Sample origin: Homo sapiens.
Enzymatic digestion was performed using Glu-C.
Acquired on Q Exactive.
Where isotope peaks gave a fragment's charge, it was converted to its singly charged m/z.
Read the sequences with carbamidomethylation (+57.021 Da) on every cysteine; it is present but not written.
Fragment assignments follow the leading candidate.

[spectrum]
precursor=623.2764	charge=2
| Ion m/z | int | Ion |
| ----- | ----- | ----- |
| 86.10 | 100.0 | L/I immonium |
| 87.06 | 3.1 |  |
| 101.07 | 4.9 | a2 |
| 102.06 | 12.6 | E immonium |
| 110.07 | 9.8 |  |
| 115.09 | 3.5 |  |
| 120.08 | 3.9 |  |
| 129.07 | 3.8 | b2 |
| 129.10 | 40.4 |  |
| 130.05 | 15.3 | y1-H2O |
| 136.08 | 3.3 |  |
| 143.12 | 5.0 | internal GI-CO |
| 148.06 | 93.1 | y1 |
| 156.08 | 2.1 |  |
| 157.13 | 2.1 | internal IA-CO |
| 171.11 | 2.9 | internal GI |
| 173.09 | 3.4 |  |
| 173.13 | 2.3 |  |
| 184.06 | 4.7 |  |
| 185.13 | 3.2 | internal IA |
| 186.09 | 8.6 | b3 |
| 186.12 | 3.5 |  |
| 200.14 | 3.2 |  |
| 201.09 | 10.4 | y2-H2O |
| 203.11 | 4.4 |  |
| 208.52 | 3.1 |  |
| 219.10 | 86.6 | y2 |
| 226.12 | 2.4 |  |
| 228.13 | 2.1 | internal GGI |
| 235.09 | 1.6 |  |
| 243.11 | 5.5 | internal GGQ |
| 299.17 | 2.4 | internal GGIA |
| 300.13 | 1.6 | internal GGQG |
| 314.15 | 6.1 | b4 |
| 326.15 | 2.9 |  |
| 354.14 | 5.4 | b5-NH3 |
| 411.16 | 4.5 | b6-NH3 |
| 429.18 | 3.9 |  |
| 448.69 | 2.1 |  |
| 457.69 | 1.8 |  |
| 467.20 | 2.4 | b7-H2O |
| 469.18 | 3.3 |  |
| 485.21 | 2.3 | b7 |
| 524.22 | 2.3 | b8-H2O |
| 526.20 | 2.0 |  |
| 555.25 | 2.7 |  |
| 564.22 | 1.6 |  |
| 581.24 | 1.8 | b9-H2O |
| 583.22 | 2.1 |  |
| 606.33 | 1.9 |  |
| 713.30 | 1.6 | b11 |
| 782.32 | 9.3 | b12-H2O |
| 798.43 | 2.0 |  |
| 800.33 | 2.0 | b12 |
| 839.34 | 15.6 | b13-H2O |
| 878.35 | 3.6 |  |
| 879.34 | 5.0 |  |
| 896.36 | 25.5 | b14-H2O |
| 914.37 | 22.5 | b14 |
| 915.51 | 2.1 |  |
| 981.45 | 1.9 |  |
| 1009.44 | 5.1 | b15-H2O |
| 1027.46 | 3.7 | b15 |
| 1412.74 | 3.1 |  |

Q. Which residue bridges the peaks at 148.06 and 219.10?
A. Here the gap is 71.04, a match for alanine (A) with its residue mass of 71.04.

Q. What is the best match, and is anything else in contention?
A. AGGQGGGGGGGSGGIAE
Conf.: firm

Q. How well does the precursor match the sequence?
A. The theoretical value, m/z 623.2764, yields a relative error of +0.1 ppm.

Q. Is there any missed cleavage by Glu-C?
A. No site was missed.

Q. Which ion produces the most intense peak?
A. The identity of the m/z 86.10 peak is L/I immonium: the immonium ion of leucine or isoleucine.

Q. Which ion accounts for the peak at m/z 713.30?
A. It is b11 at m/z 713.30: the first 11 residues (AGGQGGGGGGG), charge 1+.